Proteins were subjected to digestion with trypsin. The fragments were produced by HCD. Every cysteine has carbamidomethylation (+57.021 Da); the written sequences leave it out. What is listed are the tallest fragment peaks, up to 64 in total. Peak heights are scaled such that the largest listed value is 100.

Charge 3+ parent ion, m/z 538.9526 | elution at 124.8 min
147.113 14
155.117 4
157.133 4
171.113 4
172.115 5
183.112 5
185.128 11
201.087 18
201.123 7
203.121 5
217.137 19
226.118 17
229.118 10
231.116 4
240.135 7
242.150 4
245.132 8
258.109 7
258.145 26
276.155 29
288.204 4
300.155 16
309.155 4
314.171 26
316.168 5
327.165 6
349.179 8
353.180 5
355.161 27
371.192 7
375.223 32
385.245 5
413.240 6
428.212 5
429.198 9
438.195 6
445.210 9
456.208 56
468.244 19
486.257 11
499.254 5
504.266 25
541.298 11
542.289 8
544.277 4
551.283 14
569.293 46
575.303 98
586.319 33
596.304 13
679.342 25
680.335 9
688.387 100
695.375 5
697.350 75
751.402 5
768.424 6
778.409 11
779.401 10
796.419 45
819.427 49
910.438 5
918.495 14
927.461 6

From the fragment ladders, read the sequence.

Precursor at m/z 538.9526 and 3+, hence neutral mass 1613.836 Da.

For the y series, read from the C-terminus and start from water plus a proton (19.018):
y1 147.113: +128.095 = K
y2 276.155: +129.042 = E
y3 375.223: +99.068 = V
y4 504.266: +129.043 = E
y5 575.303: +71.037 = A
y6 688.387: +113.084 = L/I
y7 819.427: +131.040 = M
y8 918.495: +99.068 = V
From the end of the y ladder to the whole peptide (MH+): 696.35 = a gap of unknown composition

b ladder as read from the N-terminus, with a proton (1.007) as the base:
b? 327.165: +326.158 = a gap of unknown composition
b? 456.208: +129.043 = E
b? 569.293: +113.085 = L/I
b? 697.350: +128.057 = Q
b? 796.419: +99.069 = V
b? 927.461: +131.042 = M

These singly charged ions give only part of the sequence: <gap 326.158>ELQVMLAEVEK. Each L may be isoleucine.

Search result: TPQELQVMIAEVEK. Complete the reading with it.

326.158 Da is TPQ, whose residues add up to 326.159.
Calculated mass 1613.833 Da; observed 1613.836 Da.

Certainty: almost certain, 99%
Explained peaks:
y(6): 688.387
y(5): 575.303
b(6): 697.350
b(4): 456.208
y(7): 819.427
b(5): 569.293
b(7): 796.419
y(3): 375.223
y(2): 276.155
int. PQE: 355.161
int. IAE: 314.171
y(2)-H2O: 258.145
y(4): 504.266
b(6)-H2O: 679.342
int. MI-CO: 217.137
int. PQEL: 468.244
int. AE: 201.087
int. PQ: 226.118
int. AEV: 300.155
b(5)-H2O: 551.283
y(8): 918.495
y(1): 147.113
int. PQELQ: 596.304
a(5): 541.298
int. IA: 185.128
y(4)-H2O: 486.257
b(7)-H2O: 778.409
int. EV: 229.118
int. AEVE: 429.198
int. MIAE: 445.210
int. MI: 245.132
int. QEL: 371.192
int. EV-CO: 201.123
int. QE: 258.109
b(3): 327.165
b(8): 927.461
int. IAEV: 413.240
b(4)-H2O: 438.195
a(7): 768.424
int. PQELQV: 695.375
int. QEL-H2O: 353.180
int. VM-CO: 203.121
int. MIA: 316.168
a(4): 428.212
b(8)-NH3: 910.438
int. QELQ: 499.254
b(3)-H2O: 309.155
int. IA-CO: 157.133
a(2): 171.113
int. LQ: 242.150
int. VM: 231.116